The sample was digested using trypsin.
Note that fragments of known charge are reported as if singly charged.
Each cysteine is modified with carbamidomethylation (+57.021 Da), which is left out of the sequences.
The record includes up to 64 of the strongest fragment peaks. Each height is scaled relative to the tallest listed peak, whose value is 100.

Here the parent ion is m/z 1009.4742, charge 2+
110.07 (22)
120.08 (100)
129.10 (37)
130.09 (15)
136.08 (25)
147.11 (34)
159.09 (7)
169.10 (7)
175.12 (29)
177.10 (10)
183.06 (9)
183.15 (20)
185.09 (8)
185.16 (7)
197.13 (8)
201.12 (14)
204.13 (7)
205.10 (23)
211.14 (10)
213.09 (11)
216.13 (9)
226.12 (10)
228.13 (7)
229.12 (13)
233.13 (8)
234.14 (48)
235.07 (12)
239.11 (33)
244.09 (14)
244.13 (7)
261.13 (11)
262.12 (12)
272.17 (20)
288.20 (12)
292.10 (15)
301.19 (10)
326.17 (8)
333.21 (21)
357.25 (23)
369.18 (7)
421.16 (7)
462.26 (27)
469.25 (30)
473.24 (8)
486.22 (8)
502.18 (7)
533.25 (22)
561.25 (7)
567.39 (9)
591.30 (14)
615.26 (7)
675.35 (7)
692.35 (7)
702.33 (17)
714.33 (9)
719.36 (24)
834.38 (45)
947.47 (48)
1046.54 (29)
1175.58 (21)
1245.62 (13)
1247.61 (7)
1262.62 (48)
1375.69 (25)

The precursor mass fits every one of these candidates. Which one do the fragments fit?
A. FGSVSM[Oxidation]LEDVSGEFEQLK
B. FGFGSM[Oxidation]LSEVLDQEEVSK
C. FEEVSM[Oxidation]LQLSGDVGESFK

B fits best. b and y ion matches: 2 for A, 13 for B and 1 for C.

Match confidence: secure
Identified fragments: {"immonium F": 120.08, "y1-H2O": 129.10, "y1-NH3": 130.09, "y1": 147.11, "a2": 177.10, "internal LS": 201.12, "b2": 205.10, "y2-H2O": 216.13, "internal EV": 229.12, "internal M[Oxidation]L-CO": 233.13, "y2": 234.14, "internal SM[Oxidation]": 235.07, "internal DQ": 244.09, "internal M[Oxidation]L": 261.13, "internal GFG": 262.12, "internal GSM[Oxidation]": 292.10, "y3": 333.21, "y4": 462.26, "internal LDQE": 486.22, "internal DQEE": 502.18, "y5": 591.30, "y6-NH3": 702.33, "y6": 719.36, "y7": 834.38, "y8": 947.47, "y9": 1046.54, "y10": 1175.58, "y11": 1262.62, "y12": 1375.69}